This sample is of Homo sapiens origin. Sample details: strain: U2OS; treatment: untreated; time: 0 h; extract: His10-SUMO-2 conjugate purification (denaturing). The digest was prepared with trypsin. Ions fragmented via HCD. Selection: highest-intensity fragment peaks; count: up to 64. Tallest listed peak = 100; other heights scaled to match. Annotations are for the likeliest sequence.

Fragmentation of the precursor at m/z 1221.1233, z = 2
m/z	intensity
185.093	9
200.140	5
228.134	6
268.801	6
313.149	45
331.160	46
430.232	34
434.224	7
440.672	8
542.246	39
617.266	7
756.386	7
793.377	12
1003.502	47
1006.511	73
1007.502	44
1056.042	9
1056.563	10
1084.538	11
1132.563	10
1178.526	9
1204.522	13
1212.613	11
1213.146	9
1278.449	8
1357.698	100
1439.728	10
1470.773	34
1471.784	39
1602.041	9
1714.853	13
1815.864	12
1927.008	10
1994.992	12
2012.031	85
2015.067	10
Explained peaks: 434.22 -> y4 | 793.38 -> y8 | 1003.50 -> y10 | 1132.56 -> y11 | 1357.70 -> y13 | 1470.77 -> y14 | 1714.85 -> y16 | 1815.86 -> y17 | 2012.03 -> y19 | 1006.51 -> y19²⁺ | 1056.04 -> y20²⁺ | 331.16 -> b3 | 430.23 -> b4 | 1084.54 -> b10 | 200.14 -> y2-H2O | 1994.99 -> y19-NH3 | 185.09 -> b2-H2O | 313.15 -> b3-H2O | 1056.56 -> a10 | 1212.61 -> parent-NH3²⁺ | 228.13 -> internal-QV | 542.25 -> internal-PVTED | 1471.78 -> y14 13C
Proposed peptides:
  TTQVPVTEDLPKEPLGSTNSEAK (prob. 90%)
Error: -0.5 ppm
Intensity explained: 82%
Bonds covered: 10 of 22
From protein: PR domain zinc finger protein 2 (PRDM2, Q13029)
Protein's organism: Homo sapiens
Observed mass: 2440.232 Da
Order taken from the database: T1-Q3, P5-V6, E8-D9, P11-K12, P14-L15, G16-N19, S20-K23